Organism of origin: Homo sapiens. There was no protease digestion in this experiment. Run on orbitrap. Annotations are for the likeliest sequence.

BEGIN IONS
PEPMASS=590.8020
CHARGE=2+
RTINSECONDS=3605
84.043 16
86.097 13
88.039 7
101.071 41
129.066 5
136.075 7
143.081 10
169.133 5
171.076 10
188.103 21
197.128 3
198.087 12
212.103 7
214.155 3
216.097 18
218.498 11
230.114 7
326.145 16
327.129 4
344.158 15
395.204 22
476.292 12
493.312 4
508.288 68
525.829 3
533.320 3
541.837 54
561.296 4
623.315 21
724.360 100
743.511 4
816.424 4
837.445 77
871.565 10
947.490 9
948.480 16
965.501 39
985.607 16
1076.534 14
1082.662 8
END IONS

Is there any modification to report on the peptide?
Modifications to report: none.

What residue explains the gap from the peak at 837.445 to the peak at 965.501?
Difference 128.056, in line with glutamine (Q) (residue mass 128.059).

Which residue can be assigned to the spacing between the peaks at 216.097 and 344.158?
They sit 128.061 apart, and that matches glutamine (Q) (residue mass 128.059).

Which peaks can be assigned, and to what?
y3 +GRY: 395.204
y4 +I: 508.288
y5 +D: 623.315
y6 +T: 724.360
y7 +I: 837.445
y8 +Q: 965.501
b2 +NT: 216.097
b3 +Q: 344.158
y8-18: 947.490
y8-17: 948.480
b2-18: 198.087
b3-18: 326.145
b3-17: 327.129
a2: 188.103
internal TQ-18: 212.103
internal TQ: 230.114
imm(Q-17): 84.043
imm(L/I): 86.097
imm(D): 88.039
imm(Q): 101.071
imm(Y): 136.075

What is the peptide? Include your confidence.
NTQITDIGRY
Confidence: almost certain, 99%

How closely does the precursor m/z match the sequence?
Error +0.9 ppm vs. calculated m/z 590.8015.

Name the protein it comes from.
Hemicentin-1 (HMCN1, Q96RW7), residues 2932 to 2941.

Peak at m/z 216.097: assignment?
The peak at m/z 216.097 comes from b2, that is, the first 2 residues (NT), charge 1+.